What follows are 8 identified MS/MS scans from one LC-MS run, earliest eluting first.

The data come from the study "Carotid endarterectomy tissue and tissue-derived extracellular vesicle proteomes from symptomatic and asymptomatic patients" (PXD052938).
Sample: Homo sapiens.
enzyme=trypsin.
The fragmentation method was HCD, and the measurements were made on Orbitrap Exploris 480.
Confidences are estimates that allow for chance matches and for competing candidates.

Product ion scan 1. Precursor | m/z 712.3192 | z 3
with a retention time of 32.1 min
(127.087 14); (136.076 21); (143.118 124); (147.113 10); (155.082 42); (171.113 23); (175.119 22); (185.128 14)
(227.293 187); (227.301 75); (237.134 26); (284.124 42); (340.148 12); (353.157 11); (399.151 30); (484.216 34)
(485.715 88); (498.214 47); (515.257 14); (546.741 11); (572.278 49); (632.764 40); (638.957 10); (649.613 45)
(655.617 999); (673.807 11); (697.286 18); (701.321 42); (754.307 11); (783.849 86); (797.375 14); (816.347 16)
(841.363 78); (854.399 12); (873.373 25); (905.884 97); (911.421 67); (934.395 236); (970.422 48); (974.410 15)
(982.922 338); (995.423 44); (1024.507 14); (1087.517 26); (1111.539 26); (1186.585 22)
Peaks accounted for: {"y_1 +R": 175.119, "y_5": 515.257, "y_6 +G": 572.278, "y_7 +E": 701.321, "y_8 +D": 816.347, "y_9 +G": 873.373, "y_10 +P": 970.422, "y_10++": 485.715, "y_13++ +RGY": 673.807, "y_15++ +GY": 783.849, "y_16++ +D": 841.363, "y_17++ +E": 905.884, "y_18++ +G": 934.395, "y_19++ +P": 982.922, "y_19+++": 655.617, "b_2 +GI": 171.113, "y_19-NH3++": 974.410, "a_2": 143.118, "int(PG-CO)": 127.087, "int(PG)": 155.082, "int(PGE)": 284.124, "int(PGED)": 399.151, "imm(Y)": 136.076}
Hits: {"GIPGEDGYRGYPGDEGGPGER": "confident, 99%"}
Another precursor seems to contribute: IAESLGGSGYSVER (2+), giving b_2 185.128, y_7 797.375, y_8 854.399, y_9 911.421, y_10 1024.507, y_11 1111.539

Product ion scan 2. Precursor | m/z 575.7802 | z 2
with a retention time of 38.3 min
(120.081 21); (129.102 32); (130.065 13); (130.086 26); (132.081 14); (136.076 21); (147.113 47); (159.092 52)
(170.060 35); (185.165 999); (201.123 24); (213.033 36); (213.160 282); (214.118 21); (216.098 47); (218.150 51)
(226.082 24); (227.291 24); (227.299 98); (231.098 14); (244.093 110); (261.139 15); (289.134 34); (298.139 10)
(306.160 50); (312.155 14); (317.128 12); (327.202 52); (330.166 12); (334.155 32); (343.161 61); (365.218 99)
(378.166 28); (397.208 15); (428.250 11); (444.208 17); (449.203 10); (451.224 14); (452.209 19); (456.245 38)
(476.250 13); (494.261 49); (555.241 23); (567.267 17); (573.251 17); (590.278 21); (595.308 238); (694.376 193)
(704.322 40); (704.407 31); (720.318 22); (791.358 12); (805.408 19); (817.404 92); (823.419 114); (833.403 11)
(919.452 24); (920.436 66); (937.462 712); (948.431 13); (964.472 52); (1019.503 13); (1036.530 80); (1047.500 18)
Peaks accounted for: {"y_1 +K": 147.113, "y_5": 590.278, "y_6 +N": 704.322, "y_7 +L": 817.404, "y_8 +F": 964.472, "b_2 +WF": 334.155, "y_1-H2O": 129.102, "y_1-NH3": 130.086, "y_5-NH3": 573.251, "a_2": 306.160, "prec-NH3++": 567.267, "imm(F)": 120.081, "imm(W)": 159.092}
Hits: {"WFLNGQEEK": "fairly confident, 90%"}

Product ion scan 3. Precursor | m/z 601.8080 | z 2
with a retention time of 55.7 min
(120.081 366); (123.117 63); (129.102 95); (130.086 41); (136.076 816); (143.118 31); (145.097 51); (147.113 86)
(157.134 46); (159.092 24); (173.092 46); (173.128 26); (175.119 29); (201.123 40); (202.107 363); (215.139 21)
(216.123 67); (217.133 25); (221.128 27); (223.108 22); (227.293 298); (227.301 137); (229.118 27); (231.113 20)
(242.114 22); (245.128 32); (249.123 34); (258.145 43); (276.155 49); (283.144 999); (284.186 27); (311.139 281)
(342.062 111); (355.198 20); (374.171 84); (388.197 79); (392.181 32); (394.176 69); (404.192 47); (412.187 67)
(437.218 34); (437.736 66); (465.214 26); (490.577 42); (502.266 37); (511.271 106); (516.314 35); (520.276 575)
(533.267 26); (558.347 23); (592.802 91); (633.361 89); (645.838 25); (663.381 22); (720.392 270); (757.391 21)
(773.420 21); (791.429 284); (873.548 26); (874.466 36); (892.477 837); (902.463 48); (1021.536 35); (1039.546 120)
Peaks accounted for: {"y_1 +K": 147.113, "y_2 +E": 276.155, "y_4 +PF": 520.276, "y_5 +L": 633.361, "y_6 +S": 720.392, "y_7 +A": 791.429, "y_8 +T": 892.477, "y_9 +F": 1039.546, "b_2 +YF": 311.139, "b_3 +T": 412.187, "y_1-H2O": 129.102, "y_1-NH3": 130.086, "y_2-H2O": 258.145, "y_4-H2O": 502.266, "y_7-H2O": 773.420, "y_8-H2O": 874.466, "y_8-H2O++": 437.736, "y_9-H2O": 1021.536, "y_9-H2O++": 511.271, "b_3-H2O": 394.176, "b_4-H2O": 465.214, "a_2": 283.144, "prec-H2O++": 592.802, "int(TA-CO)": 145.097, "int(TA)": 173.092, "int(SL-CO)": 173.128, "int(SL)": 201.123, "int(PF-CO)": 217.133, "int(FT-CO)": 221.128, "int(FT-H2O)": 231.113, "int(PF)": 245.128, "int(FT)": 249.123, "int(PFE)": 374.171, "imm(F)": 120.081, "imm(Y)": 136.076}
Hits: {"YFTASLPFEK": "confident, 99%"}

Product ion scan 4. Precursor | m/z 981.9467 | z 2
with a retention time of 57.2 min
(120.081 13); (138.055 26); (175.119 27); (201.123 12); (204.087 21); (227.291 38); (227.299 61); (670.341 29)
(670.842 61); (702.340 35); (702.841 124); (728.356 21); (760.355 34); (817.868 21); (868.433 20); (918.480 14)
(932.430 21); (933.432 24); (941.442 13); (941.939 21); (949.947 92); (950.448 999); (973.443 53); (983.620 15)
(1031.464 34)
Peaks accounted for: {"y_1 +R": 175.119, "y_7": 932.430, "y_11++": 702.340, "b_2 +SL": 201.123, "b_9": 1031.464, "y_7-CH4SO": 868.433, "y_11-CH4SO++": 670.341, "prec-CH4SO++": 949.947, "imm(F)": 120.081, "y_7 M+1": 933.432}
Hits: {"SLEDDIRSDTSFM[Oxidation]FQR": "fairly confident, 90%"}

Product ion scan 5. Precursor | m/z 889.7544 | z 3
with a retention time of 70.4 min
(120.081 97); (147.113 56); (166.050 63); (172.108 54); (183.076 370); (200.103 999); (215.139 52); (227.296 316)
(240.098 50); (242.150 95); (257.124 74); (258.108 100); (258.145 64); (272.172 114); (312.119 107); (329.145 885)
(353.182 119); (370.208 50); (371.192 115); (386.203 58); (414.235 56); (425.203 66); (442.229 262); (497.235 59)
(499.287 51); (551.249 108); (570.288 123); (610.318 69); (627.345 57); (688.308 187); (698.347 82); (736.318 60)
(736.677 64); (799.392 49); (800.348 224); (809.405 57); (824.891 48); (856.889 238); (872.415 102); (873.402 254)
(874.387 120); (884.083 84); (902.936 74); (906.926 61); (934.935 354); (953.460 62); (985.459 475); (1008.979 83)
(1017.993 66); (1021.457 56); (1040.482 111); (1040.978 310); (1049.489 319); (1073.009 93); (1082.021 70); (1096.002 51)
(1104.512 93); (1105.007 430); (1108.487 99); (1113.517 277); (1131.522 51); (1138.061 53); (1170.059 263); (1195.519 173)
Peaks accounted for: {"y_1 +K": 147.113, "y_4 +M[Oxidation]QE": 551.249, "y_5 +H": 688.308, "y_6 +W": 874.387, "y_7 +F": 1021.457, "y_8 +S": 1108.487, "y_9 +S": 1195.519, "y_11++ +FE": 736.318, "y_13++ +GA": 800.348, "y_14++ +L": 856.889, "y_16++ +GV": 934.935, "y_17++ +T": 985.459, "y_18++ +Q": 1049.489, "y_19++ +Q": 1113.517, "y_20++ +L": 1170.059, "b_2 +AQ": 200.103, "b_3 +E": 329.145, "b_4 +L": 442.229, "b_5 +Q": 570.288, "b_6 +Q": 698.347, "b_7 +T": 799.392, "y_2-H2O": 258.145, "y_3-H2O": 386.203, "y_9-CH4SO": 1131.522, "y_14-CH4SO++": 824.891, "y_16-CH4SO++": 902.936, "y_17-CH4SO++": 953.460, "y_18-H2O++": 1040.482, "y_18-NH3++": 1040.978, "y_19-H2O++": 1104.512, "y_19-NH3++": 1105.007, "y_20-CH4SO++": 1138.061, "b_2-NH3": 183.076, "b_3-NH3": 312.119, "b_4-NH3": 425.203, "a_2": 172.108, "a_4": 414.235, "prec-NH3+++": 884.083, "int(QE-H2O)": 240.098, "int(LQ)": 242.150, "int(QQ)": 257.124, "int(QE)": 258.108, "int(QEL-H2O)": 353.182, "int(LQQ)": 370.208, "int(QEL)": 371.192, "imm(F)": 120.081}
Hits: {"AQELQQTGVLGAFESSFWHM[Oxidation]QEK": "confident, 99%"}

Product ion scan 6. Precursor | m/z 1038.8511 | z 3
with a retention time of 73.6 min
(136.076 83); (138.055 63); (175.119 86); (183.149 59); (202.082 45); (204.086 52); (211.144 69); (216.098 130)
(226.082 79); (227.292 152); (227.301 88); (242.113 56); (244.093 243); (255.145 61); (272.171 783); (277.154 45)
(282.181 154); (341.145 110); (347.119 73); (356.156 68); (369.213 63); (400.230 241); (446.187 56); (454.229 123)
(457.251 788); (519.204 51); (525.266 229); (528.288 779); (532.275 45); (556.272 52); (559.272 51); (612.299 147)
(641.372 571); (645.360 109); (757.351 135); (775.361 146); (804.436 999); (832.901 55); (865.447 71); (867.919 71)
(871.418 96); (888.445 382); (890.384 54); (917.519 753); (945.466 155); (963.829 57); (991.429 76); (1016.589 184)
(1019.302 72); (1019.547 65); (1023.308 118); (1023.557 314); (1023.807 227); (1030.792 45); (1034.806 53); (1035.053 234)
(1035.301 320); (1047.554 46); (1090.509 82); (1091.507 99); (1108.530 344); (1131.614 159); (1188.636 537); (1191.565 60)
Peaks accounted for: {"y_1 +R": 175.119, "y_2 +P": 272.171, "y_3 +Q": 400.230, "y_4 +G": 457.251, "y_5 +A": 528.288, "y_6 +I": 641.372, "y_7 +Y": 804.436, "y_8 +L": 917.519, "y_9 +V": 1016.589, "y_10 +D": 1131.614, "y_11 +G": 1188.636, "b_2 +NE": 244.093, "b_3 +P": 341.145, "b_4 +L": 454.229, "b_5 +A": 525.266, "b_6 +S": 612.299, "b_7 +Y": 775.361, "b_8 +L": 888.445, "b_9 +G": 945.466, "b_10 +Y": 1108.530, "y_2-NH3": 255.145, "b_2-H2O": 226.082, "b_7-H2O": 757.351, "b_8-NH3": 871.418, "b_10-NH3": 1091.507, "b_11-H2O": 1191.565, "a_2": 216.098, "int(PL-CO)": 183.149, "int(NS)": 202.082, "int(PL)": 211.144, "int(YL)": 277.154, "int(PLA)": 282.181, "int(SSGD)": 347.119, "int(PLAS)": 369.213, "int(PLASY)": 532.275, "int(PLASYL)": 645.360, "imm(Y)": 136.076}
Hits: {"NEPLASYLGYTVNSATASSGDVLYIAGQPR": "confident, 99%"}

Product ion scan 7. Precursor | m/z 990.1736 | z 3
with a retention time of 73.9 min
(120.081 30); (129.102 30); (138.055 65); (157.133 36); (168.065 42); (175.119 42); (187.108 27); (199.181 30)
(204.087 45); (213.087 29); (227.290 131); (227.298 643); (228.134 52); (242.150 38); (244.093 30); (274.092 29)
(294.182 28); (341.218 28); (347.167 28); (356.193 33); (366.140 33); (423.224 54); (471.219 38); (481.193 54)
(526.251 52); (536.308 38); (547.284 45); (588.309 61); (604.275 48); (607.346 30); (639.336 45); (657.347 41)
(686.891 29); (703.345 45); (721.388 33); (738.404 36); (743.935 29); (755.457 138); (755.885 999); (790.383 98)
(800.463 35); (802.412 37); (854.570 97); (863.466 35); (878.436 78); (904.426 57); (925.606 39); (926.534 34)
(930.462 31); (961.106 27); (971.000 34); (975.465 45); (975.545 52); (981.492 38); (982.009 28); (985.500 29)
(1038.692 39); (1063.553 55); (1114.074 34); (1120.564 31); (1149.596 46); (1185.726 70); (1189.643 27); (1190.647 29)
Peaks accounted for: {"y_1 +R": 175.119, "y_5++": 347.167, "y_6 +P": 790.383, "y_7 +N": 904.426, "y_8 +A": 975.465, "y_13++": 755.885, "b_6": 657.347, "b_5-H2O": 526.251, "b_6-H2O": 639.336, "b_7-H2O": 738.404, "int(VAA)": 242.150, "int(VPP)": 294.182, "int(PPVE)": 423.224, "int(PPVEL)": 536.308, "int(PPVELA)": 607.346, "imm(F)": 120.081}
Hits: {"EAIETIVAAM[Oxidation]SNLVPPVELANPENQFR": "fairly confident, 90%"}

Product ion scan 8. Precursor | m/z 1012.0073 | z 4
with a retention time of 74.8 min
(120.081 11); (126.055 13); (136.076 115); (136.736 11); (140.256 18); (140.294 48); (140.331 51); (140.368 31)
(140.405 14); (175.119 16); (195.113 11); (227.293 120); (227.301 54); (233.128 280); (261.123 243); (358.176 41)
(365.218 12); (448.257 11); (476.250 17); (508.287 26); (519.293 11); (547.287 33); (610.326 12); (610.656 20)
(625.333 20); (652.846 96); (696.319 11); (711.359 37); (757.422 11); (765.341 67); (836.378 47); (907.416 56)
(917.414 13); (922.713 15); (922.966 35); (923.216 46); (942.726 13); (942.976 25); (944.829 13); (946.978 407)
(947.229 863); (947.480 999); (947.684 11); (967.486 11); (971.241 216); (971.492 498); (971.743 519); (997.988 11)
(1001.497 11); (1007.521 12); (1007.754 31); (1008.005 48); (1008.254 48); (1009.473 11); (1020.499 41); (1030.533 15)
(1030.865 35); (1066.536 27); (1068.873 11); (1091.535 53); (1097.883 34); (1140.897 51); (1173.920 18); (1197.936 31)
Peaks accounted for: {"y_1 +R": 175.119, "y_4 +FVS": 508.287, "y_11++": 652.846, "y_16+++": 610.326, "y_19++ +SSE": 1066.536, "y_19+++": 711.359, "y_25+++": 944.829, "y_28+++ +AAD": 1030.533, "y_29+++ +D": 1068.873, "y_30+++ +S": 1097.883, "y_31+++ +E": 1140.897, "y_32+++ +V": 1173.920, "y_34++++ +PA": 922.713, "y_35++++ +P": 946.978, "y_36++++ +P": 971.241, "b_2 +YP": 261.123, "b_3 +P": 358.176, "b_6 +PAV": 625.333, "a_2": 233.128, "prec-NH3++++": 1007.754, "imm(F)": 120.081, "imm(Y)": 136.076, "y_16+++ M+1": 610.656, "y_34++++ M+1": 922.966, "y_34++++ M+2": 923.216, "y_35++++ M+1": 947.229, "y_35++++ M+2": 947.480, "y_36++++ M+1": 971.492, "y_36++++ M+2": 971.743, "prec-NH3++++ M+1": 1008.005, "prec-NH3++++ M+2": 1008.254, "y_28+++ M+1": 1030.865}
Hits: {"YPPPAVESDAADIVFLIDSSEGVRPDGFAHIRDFVSR": "fairly confident, 90%"}